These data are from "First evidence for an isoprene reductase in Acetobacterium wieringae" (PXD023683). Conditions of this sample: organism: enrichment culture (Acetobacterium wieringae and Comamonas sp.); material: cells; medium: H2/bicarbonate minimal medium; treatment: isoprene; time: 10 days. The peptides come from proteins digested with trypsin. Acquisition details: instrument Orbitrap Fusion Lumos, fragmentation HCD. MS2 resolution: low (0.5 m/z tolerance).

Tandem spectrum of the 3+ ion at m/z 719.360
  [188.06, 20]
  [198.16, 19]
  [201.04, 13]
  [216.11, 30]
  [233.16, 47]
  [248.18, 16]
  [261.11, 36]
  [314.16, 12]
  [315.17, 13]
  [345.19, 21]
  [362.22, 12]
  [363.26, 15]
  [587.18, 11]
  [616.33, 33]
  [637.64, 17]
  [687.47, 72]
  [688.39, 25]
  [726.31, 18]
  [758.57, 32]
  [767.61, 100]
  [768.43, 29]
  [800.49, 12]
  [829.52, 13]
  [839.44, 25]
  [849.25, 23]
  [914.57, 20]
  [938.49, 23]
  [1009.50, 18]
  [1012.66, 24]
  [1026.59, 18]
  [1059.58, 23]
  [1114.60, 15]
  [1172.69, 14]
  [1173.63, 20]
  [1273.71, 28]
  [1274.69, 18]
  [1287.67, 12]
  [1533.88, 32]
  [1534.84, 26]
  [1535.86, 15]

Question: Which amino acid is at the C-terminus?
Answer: Lysine, i.e. K.

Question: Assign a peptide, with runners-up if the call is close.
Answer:
1. NTFPYPYTLDDAHLFITK | 0.99

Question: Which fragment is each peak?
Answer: y2 +TK at 248.18, y6 at 758.57, y7 +A at 829.52, y9 +DD at 1059.58, y10 +L at 1172.69, y10++ at 587.18, y11 +T at 1273.71, y11++ at 637.64, y13 +PY at 1533.88, y13++ at 767.61, y14++ +Y at 849.25, b2 +NT at 216.11, b3 +F at 363.26, y17-H2O++ at 1012.66, b2-H2O at 198.16, b3-H2O at 345.19, a2 at 188.06, y11 iso1 at 1274.69, y13 iso1 at 1534.84

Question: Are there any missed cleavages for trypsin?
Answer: It has none.

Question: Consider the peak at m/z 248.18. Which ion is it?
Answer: The peak at m/z 248.18 belongs to y2, i.e. the last 2 residues (TK), charge 1+.

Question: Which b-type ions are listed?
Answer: b2 and b3.